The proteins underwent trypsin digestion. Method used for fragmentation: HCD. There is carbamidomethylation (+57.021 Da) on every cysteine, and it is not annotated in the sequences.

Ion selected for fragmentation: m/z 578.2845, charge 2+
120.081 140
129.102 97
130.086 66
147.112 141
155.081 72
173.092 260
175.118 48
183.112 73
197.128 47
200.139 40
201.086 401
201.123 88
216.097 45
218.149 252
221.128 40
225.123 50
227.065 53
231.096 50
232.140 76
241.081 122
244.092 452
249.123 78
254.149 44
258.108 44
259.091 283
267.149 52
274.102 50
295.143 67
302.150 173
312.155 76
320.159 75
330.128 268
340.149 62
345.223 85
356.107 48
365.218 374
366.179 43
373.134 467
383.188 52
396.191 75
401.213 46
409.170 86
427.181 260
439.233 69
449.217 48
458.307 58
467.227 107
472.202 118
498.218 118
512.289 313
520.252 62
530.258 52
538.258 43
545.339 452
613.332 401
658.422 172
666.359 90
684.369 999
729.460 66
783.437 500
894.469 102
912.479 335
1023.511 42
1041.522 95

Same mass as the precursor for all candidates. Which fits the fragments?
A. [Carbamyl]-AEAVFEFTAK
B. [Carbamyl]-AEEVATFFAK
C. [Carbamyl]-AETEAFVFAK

B
Matched b and y ions by option: 5 for A, 12 for B and 6 for C.

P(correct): 0.99
Assigned peaks:
| m/z | ion |
|---|---|
| 120.081 | F immonium |
| 129.102 | y1-H2O |
| 130.086 | y1-NH3 |
| 147.112 | y1 |
| 155.081 | AT-H2O internal |
| 173.092 | AT internal |
| 200.139 | y2-H2O |
| 201.123 | y2-NH3 |
| 216.097 | a2 |
| 218.149 | y2 |
| 221.128 | TF-CO internal |
| 231.096 | EE-CO internal |
| 241.081 | EE-H2O internal |
| 244.092 | b2 |
| 249.123 | TF internal |
| 259.091 | EE internal |
| 267.149 | FF-CO internal |
| 295.143 | FF internal |
| 302.150 | ATF-H2O internal |
| 320.159 | ATF internal |
| 365.218 | y3 |
| 366.179 | FFA internal |
| 373.134 | b3 |
| 396.191 | TFF internal |
| 467.227 | ATFF internal |
| 472.202 | b4 |
| 512.289 | y4 |
| 613.332 | y5 |
| 666.359 | y6-H2O |
| 684.369 | y6 |
| 783.437 | y7 |
| 894.469 | y8-H2O |
| 912.479 | y8 |
| 1023.511 | y9-H2O |
| 1041.522 | y9 |